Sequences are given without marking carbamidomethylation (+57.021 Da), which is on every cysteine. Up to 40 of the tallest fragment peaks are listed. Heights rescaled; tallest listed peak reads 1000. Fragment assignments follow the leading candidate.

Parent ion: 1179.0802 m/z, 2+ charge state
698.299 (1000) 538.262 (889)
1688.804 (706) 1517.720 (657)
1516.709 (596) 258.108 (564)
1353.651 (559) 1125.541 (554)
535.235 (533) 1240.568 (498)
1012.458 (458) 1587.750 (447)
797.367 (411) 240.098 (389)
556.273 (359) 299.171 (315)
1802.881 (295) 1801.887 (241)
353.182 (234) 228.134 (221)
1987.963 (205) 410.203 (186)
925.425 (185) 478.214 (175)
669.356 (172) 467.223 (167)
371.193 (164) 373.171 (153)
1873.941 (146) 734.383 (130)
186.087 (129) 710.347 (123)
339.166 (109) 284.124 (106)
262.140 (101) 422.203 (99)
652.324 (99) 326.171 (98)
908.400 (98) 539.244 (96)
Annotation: y6 at 698.299 | b5-H2O at 538.262 | y15 at 1688.804 | y13 isotope at 1517.720 | y13 at 1516.709 | b2 at 258.108 | y12 at 1353.651 | y10 at 1125.541 | y5 at 535.235 | y11 at 1240.568 | y9 at 1012.458 | y14 at 1587.750 | y7 at 797.367 | b2-H2O at 240.098 | b5 at 556.273 | internal-INA at 299.171 | y16 isotope at 1802.881 | y16 at 1801.887 | b3-H2O at 353.182 | internal-IN at 228.134 | y8 at 925.425 | y4 at 478.214 | b6 at 669.356 | b4-H2O at 467.223 | b3 at 371.193 | y3-H2O at 373.171 | internal-NA at 186.087 | y2 at 262.140 | b6-NH3 at 652.324 | y8-NH3 at 908.400 | b5-NH3 at 539.244
Possible sequences:
1) EQINALTAYLDLSQVYGSEDK (99%)
Calculated mass: 2356.1434 Da
Precursor error: +1.0 ppm
Share of listed intensity explained: 91%
Measured neutral mass: 2356.146 Da

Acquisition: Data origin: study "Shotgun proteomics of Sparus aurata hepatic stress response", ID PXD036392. The sample was prepared from Sparus aurata. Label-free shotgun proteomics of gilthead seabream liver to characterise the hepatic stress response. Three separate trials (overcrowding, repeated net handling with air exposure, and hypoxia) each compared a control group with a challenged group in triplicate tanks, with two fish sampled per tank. Experimental condition: material: liver; trial: overcrowding; time: 54 days. The digesting enzyme was trypsin. Acquired on Q Exactive.